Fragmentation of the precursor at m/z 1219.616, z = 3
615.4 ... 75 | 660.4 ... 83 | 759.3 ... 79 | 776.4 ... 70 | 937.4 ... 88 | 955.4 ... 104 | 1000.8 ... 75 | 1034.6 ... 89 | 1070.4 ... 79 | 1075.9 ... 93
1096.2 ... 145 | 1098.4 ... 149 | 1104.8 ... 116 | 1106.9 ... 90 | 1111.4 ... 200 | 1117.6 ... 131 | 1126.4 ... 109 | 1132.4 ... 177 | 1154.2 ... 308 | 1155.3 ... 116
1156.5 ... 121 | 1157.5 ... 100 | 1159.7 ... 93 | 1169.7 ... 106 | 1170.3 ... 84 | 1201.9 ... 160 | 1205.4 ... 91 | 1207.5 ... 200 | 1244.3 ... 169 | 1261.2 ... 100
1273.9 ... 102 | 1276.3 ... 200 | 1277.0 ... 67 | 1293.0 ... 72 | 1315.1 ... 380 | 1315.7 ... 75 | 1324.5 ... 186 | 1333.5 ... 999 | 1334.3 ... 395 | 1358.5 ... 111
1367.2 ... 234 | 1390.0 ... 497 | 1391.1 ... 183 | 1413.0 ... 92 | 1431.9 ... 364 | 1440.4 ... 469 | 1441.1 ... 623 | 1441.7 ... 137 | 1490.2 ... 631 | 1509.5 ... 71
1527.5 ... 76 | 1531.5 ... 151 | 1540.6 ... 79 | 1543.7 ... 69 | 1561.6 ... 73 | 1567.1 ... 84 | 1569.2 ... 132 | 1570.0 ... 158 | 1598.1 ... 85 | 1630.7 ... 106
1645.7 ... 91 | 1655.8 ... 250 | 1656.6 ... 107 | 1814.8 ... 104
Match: VFVSSGTVTIN(+0.98)EDSSVQVLAEEAHPVENLDLSAAK
Reliability: 0.30
Other contenders: VFVSSGTVTINEDSSVQVLAEEAHPVENLDLSAAK selected as M+1 [0.25]; VFVSSGTVTINEDSSVQVLAEEAHPVEN(+0.98)LDLSAAK [0.15]; VFVSSGTVTINEDSSVQ(+0.98)VLAEEAHPVENLDLSAAK [0.10]; other [0.20]
Protein match: F-ATPase delta subunit (BEMITA_LOCUS11406, A0A9P0AJM8); Position in protein: 91-125; Protein's organism: Bemisia tabaci; Neutral mass: 3655.826 Da
Assignments, assuming the first: 660.4 = b7-H2O | 759.3 = b8-H2O | 1075.9 = y31+++ | 1104.8 = y32+++ | 1154.2 = y22++ | 1156.5 = y11 | 1157.5 = y11 iso1 | 1207.5 = a12 | 1276.3 = y24++ | 1333.5 = y25++ | 1390.0 = y26++ | 1431.9 = y27-H2O++ | 1441.1 = y27++ | 1490.2 = y28++ | 1527.5 = b29++ | 1540.6 = y29++ | 1569.2 = y30++ | 1656.6 = y32++

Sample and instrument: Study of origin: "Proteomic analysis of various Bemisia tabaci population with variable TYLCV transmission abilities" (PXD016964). Sample source (organism): Bemisia tabaci. Conditions of this sample: material: whole adult insects; medium: cotton seedlings. Cleaved with trypsin. Acquired on LTQ Orbitrap Velos. Fragment m/z values are accurate only to about 0.5.